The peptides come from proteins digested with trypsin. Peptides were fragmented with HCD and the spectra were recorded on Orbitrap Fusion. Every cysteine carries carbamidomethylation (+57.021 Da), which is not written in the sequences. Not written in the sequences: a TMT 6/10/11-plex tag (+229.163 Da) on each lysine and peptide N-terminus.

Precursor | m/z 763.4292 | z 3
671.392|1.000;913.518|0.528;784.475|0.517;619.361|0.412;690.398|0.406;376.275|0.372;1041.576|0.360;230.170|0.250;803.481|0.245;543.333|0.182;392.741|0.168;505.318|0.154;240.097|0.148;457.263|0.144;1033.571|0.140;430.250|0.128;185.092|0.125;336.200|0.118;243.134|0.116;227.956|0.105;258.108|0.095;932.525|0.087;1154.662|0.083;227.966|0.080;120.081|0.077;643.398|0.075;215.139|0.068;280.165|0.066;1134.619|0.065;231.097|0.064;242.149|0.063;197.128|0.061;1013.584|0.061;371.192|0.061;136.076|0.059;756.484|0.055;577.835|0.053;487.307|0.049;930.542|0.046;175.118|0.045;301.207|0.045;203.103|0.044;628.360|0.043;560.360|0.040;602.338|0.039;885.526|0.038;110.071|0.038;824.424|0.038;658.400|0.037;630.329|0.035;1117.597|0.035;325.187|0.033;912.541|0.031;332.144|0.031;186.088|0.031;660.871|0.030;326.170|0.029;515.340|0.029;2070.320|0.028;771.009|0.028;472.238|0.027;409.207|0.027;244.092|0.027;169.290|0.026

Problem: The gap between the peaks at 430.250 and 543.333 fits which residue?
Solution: Between the peaks lies a gap of 113.083, matching leucine or isoleucine (L/I), for which the residue mass is 113.084.

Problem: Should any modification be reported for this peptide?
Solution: Yes. Modification list: deamidation on Q2.

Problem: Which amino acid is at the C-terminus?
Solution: Lysine (K).

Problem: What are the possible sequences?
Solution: AQ[+0.9840]LQIEQLTTELANEK [confident]

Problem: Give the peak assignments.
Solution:
  185.092 TT-H2O internal
  186.088 AN internal
  197.128 LT-H2O internal
  203.103 TT internal
  215.139 LT internal
  230.170 tag ion
  231.097 TE internal
  240.097 EQ-H2O internal
  242.149 LQ internal
  243.134 Q[+0.9840]L internal
  244.092 NE internal
  258.108 EQ internal
  301.207 b1
  332.144 TTE internal
  371.192 Q[+0.9840]LQ internal
  376.275 y1
  430.250 b2
  472.238 EQLT internal
  487.307 y2-H2O
  505.318 y2
  515.340 a3
  543.333 b3
  602.338 y3-NH3
  619.361 y3
  643.398 a4
  671.392 b4
  690.398 y4
  756.484 a5
  784.475 b5
  803.481 y5
  885.526 a6
  913.518 b6
  932.525 y6
  1013.584 a7
  1033.571 y7
  1041.576 b7
  1117.597 y8-NH3
  1134.619 y8
  1154.662 b8

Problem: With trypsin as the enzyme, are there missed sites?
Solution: The peptide contains none.

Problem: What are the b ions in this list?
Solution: b1, b2, b3, b4, b5, b6, b7 and b8.